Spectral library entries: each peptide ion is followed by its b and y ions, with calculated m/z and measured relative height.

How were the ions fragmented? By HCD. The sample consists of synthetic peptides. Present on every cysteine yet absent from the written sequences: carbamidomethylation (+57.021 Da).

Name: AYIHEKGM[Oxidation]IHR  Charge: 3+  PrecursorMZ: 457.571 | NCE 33
175.1190 450 y1
235.1077 368 b2
312.1779 203 y2
379.2105 49 y6++
425.2619 149 y3
443.7318 155 y7++
485.2507 55 b4
512.2613 999 y8++
568.8033 293 y9++
629.3188 220 y5
650.3350 61 y10++
757.4138 285 y6
886.4564 264 y7

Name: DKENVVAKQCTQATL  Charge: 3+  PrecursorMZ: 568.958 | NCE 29
132.1019 858 y1
233.1496 999 y2
244.1292 168 b2
343.1794 89 b6++
373.1718 122 b3
487.2147 138 b4
586.2831 689 b5
637.3139 154 b11++
685.3515 290 b6
701.3432 382 b12++
736.8618 398 b13++
756.3887 282 b7
787.3856 194 b14++
884.4836 138 b8

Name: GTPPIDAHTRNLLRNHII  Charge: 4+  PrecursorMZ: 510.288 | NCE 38
132.1019 999 y1
159.0764 238 b2
245.1860 117 y2
382.2449 22 y3
466.2660 20 b5
524.9621 72 y13+++
562.6568 33 y14+++
580.7940 118 b11++
595.0077 251 y15+++
625.3780 59 y10++
627.3586 192 y16+++
693.9075 61 y11++
729.4260 512 y12++
786.9395 684 y13++
843.4815 457 y14++
892.0079 502 y15++
992.6000 29 y8
1046.5377 40 b10

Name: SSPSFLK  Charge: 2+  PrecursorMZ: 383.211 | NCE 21
147.1128 85 y1
175.0713 412 b2
260.1969 43 y2
296.1787 972 y5++
339.6947 85 y6++
494.2973 59 y4
591.3501 999 y5
678.3821 35 y6

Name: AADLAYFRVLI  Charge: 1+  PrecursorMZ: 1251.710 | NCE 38
143.0815 123 b2
258.1085 999 b3
371.1925 628 b4
442.2296 620 b5
605.2930 110 b6
647.4239 89 y5
881.5244 450 y7
908.4625 307 b8
994.6084 729 y8

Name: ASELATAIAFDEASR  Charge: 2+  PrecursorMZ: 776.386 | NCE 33
159.0764 144 b2
175.1190 118 y1
262.1510 60 y2
288.1190 457 b3
333.1881 158 y3
401.2031 252 b4
462.2307 463 y4
472.2402 120 b5
573.2878 62 b6
577.2576 166 y5
644.3250 56 b7
697.3515 17 y13++
724.3260 410 y6
757.4091 14 b8
795.3632 999 y7
908.4472 827 y8
979.4843 582 y9
1080.5320 893 y10
1151.5691 590 y11
1264.6532 106 y12
1393.6958 15 y13